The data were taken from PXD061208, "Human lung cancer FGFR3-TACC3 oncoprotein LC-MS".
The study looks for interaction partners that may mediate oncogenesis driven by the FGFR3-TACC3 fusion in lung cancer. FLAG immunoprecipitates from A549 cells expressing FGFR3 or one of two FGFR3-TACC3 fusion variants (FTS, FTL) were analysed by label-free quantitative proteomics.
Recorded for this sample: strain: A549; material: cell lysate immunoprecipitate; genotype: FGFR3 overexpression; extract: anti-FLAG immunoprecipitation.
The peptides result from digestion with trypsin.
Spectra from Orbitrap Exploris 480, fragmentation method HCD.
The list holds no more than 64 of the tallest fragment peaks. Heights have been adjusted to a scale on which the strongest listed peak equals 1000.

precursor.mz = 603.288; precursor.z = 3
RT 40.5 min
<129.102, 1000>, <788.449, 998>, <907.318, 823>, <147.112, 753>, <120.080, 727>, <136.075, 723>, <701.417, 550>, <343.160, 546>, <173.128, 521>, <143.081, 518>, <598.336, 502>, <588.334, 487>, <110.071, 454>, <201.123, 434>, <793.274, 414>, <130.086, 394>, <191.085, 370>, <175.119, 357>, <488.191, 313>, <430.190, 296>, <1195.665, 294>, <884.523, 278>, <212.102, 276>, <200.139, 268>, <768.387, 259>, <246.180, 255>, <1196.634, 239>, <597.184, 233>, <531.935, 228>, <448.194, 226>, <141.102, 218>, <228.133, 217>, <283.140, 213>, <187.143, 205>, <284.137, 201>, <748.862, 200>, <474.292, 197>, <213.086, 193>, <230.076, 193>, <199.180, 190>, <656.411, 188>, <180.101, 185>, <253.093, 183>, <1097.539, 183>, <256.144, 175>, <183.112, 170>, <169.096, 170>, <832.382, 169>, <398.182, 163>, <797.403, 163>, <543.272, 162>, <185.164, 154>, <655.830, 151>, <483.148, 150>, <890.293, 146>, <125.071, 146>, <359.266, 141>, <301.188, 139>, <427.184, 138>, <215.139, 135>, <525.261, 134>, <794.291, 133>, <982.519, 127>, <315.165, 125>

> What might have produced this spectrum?
1) YFHDDDNLSLNDLVK, 99%

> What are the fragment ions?
H immonium at 110.071 | F immonium at 120.080 | y1-H2O+ at 129.102 | y1-NH3+ at 130.086 | Y immonium at 136.075 | y1+ at 147.112 | int LS-CO at 173.128 | int LS-H2O at 183.112 | int NL-CO at 200.139 | int LS at 201.123 | int NL at 228.133 | int DN at 230.076 | y2+ at 246.180 | int HD at 253.093 | a2+ at 283.140 | int NLS at 315.165 | int DNL at 343.160 | y3+ at 359.266 | b3-H2O+ at 430.190 | b3+ at 448.194 | y4+ at 474.292 | int HDDD at 483.148 | y5+ at 588.334 | y6+ at 701.417 | y7+ at 788.449 | b6+ at 793.274 | b7-NH3+ at 890.293 | b7+ at 907.318